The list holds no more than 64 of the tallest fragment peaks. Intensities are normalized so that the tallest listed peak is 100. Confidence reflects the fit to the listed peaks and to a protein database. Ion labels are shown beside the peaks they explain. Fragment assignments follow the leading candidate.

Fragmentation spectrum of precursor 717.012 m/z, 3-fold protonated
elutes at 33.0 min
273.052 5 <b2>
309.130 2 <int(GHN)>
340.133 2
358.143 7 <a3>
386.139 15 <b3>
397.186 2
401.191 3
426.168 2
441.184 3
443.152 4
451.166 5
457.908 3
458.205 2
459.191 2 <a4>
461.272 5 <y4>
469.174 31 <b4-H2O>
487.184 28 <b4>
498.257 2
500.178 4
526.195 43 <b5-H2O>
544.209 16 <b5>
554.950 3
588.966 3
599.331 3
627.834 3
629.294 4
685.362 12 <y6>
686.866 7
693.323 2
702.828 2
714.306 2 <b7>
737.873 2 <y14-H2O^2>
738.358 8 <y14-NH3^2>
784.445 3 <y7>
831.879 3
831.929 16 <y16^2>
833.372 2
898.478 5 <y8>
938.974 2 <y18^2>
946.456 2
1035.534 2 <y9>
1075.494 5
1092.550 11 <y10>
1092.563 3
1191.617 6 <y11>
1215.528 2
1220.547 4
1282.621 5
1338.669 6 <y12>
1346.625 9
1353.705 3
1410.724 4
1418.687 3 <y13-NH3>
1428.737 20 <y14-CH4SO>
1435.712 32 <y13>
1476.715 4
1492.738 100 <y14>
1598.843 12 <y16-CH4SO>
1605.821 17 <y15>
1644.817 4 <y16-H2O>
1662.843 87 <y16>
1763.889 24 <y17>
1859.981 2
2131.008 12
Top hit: C(pyrocam)ELTGIGPM(ox)VGHNVSHSNIK, 0.75
Precursor neutral mass: 2148.014 Da

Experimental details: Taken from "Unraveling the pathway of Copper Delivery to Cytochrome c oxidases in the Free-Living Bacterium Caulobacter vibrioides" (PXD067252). Sampled organism(s): Caulobacter vibrioides NA1000. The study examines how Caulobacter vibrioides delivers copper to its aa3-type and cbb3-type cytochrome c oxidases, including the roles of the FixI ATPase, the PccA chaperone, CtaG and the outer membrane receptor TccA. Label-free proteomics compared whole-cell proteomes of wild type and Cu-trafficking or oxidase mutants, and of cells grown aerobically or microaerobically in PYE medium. Sample details: strain: NA1000; material: whole cells. Digestion protease: trypsin. What were the spectra measured on? timsTOF Pro.